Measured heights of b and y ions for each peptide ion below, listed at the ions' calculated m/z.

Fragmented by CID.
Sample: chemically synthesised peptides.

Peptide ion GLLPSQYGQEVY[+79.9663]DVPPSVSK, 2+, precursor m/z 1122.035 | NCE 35
381.25 1 b4
468.28 1 b5
517.30 4 y5
596.34 9 b6
614.35 79 y6
713.42 9 y7
714.33 2 y12²⁺
742.84 2 y13²⁺
759.40 3 b7
816.43 1 b8
828.45 2 y8
931.91 2 y16²⁺
944.48 3 b9
980.44 100 y17²⁺
1036.98 18 y18²⁺
1071.48 9 y9
1073.53 5 b10
1093.52 2 y19²⁺
1170.54 5 y10
1172.59 5 b11
1299.59 1 y11
1415.62 3 b12
1484.67 13 y13
1530.65 8 b13
1629.72 66 b14
1647.73 6 y14
1726.77 3 b15
1959.87 3 y17

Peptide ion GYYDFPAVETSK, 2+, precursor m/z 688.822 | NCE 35
221.09 5 b2
234.14 2 y2
317.67 1 y6²⁺
335.19 4 y3
366.20 2 y7²⁺
384.16 10 b3
439.73 8 y8²⁺
464.24 25 y4
497.25 3 y9²⁺
499.18 14 b4
563.30 8 y5
578.78 43 y10²⁺
634.34 9 y6
646.25 70 b5
660.31 85 y11²⁺
731.39 100 y7
743.30 5 b6
814.34 6 b7
878.46 30 y8
913.41 24 b8
993.49 35 y9
1042.45 7 b9
1143.50 3 b10
1156.55 23 y10
1230.53 10 b11

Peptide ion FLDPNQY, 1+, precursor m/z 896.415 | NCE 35
310.14 3 y2
376.19 1 b3
424.18 6 y3
521.24 90 y4
587.28 8 b5
636.26 42 y5
715.34 100 b6
749.35 2 y6

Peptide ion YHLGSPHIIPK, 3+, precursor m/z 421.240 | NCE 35
147.11 3 y1
244.17 18 y2
301.13 62 b2
304.20 5 y5²⁺
328.16 2 b6²⁺
352.73 18 y6²⁺
357.25 12 y3
396.24 28 y7²⁺
414.21 16 b3
424.75 1 y8²⁺
453.24 19 b8²⁺
470.33 15 y4
471.24 5 b4
481.30 100 y9²⁺
509.78 26 b9²⁺
549.82 8 y10²⁺
558.27 14 b5
607.39 4 y5
655.32 2 b6
704.45 7 y6
791.48 1 y7
792.38 2 b7
848.50 2 y8

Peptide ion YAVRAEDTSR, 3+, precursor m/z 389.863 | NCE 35
175.12 2 y1
235.11 10 b2
345.68 2 b6²⁺
363.20 4 y3
403.20 1 b7²⁺
417.71 5 y7²⁺
467.24 100 y8²⁺
478.23 3 y4
502.76 56 y9²⁺

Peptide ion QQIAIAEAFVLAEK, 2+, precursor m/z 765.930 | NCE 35
257.12 3 b2
276.16 2 y2
347.19 9 y3
370.21 4 b3
441.25 3 b4
460.28 10 y4
554.33 5 b5
559.34 7 y5
581.33 2 y11²⁺
625.37 4 b6
637.87 4 y12²⁺
701.90 5 y13²⁺
706.41 15 y6
777.45 15 y7
825.45 3 b8
906.49 27 y8
972.51 3 b9
977.53 100 y9
1071.58 4 b10
1090.61 23 y10
1161.65 21 y11
1184.67 4 b11
1255.70 1 b12
1274.74 13 y12
1384.75 2 b13
1402.79 2 y13

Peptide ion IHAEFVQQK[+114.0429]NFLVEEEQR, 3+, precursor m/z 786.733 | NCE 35
251.15 23 b2
299.65 1 b5²⁺
303.18 18 y2
322.19 13 b3
345.66 1 y5²⁺
395.19 2 y6²⁺
413.22 4 b7²⁺
432.22 13 y3
451.23 10 b4
477.25 2 b8²⁺
525.27 2 y8²⁺
561.26 41 y4
582.29 3 y9²⁺
598.30 35 b5
655.34 22 b10²⁺
690.31 100 y5
697.37 63 b6
703.36 27 y10²⁺
728.87 61 b11²⁺
767.39 13 y11²⁺
789.37 9 y6
825.43 36 b7
831.42 11 y12²⁺
834.95 20 b13²⁺
880.95 13 y13²⁺
899.47 17 b14²⁺
902.46 77 y7
953.48 33 b8
954.48 38 y14²⁺
963.99 6 b15²⁺
1019.01 33 y15²⁺
1028.51 16 b16²⁺
1049.53 34 y8
1054.52 94 y16²⁺
1092.54 10 b17²⁺
1123.05 2 y17²⁺
1163.57 34 y9
1195.62 5 b9
1309.66 2 b10
1405.71 6 y10
1533.77 3 y11
1661.82 1 y12

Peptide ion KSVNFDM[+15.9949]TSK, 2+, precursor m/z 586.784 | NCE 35
216.13 6 b2
234.14 9 y2
315.20 6 b3
335.19 7 y3
419.69 3 b7²⁺
429.25 3 b4
470.22 2 b8²⁺
479.22 1 y8²⁺
482.23 57 y4
513.73 1 b9²⁺
522.74 2 y9²⁺
576.31 5 b5
597.25 16 y5
691.34 56 b6
744.32 27 y6
838.38 4 b7
858.37 40 y7
939.42 9 b8
957.43 32 y8
1026.46 22 b9
1044.47 100 y9

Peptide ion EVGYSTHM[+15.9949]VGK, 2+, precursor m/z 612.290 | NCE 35
204.13 7 y2
450.24 14 y4
498.23 100 y9²⁺
547.77 29 y10²⁺
587.30 29 y5
688.34 21 y6
775.38 43 y7
995.46 29 y9
1020.45 7 b9
1077.47 7 b10